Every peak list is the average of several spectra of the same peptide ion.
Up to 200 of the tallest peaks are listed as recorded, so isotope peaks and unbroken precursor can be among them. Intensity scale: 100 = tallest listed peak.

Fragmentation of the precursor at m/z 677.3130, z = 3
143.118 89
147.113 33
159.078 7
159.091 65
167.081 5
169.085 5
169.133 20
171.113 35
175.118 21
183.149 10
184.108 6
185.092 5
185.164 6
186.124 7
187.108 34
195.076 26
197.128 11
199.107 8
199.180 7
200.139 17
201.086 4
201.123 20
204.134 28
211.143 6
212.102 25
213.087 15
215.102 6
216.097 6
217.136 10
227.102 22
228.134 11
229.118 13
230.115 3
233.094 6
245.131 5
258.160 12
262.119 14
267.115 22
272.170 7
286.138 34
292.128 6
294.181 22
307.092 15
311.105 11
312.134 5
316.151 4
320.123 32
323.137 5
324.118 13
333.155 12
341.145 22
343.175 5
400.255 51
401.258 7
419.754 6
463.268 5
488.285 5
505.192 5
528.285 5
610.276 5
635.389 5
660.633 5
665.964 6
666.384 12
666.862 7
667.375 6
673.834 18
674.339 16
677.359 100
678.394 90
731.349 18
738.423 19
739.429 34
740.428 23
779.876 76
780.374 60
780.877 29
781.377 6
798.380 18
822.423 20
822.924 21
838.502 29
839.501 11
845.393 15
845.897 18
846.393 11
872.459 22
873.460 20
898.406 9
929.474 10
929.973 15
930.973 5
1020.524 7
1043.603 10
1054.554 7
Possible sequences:
1) NPEMPDYEEMKTTGIFK: 0.99
Modified residues: none | Chemical formula: C89H136N20O30S2 | Matched intensity: 28% | Backbone bonds with an ion: 10 of 16 | Protein's organism: Escherichia coli
Assigned peaks:
- 147.113: y1
- 184.108: a2
- 195.076: b2-NH3
- 204.134: y3(2+)
- 212.102: b2
- 294.181: y2
- 323.137: b3-H2O
- 324.118: b3-NH3
- 341.145: b3
- 505.192: int. PDYE
- 666.384: y6
- 673.834: y11(2+)
- 674.339: y11(2+) M+1
- 731.349: y12(2+)
- 779.876: y13(2+)
- 780.374: y13(2+) M+1
- 780.877: y13(2+) M+2
- 781.377: y13(2+) M+3
- 845.393: y14(2+)
- 845.897: y14(2+) M+1
- 846.393: y14(2+) M+2
- 1054.554: y9

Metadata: Sample source (organism): Escherichia coli. Fragmentation by HCD.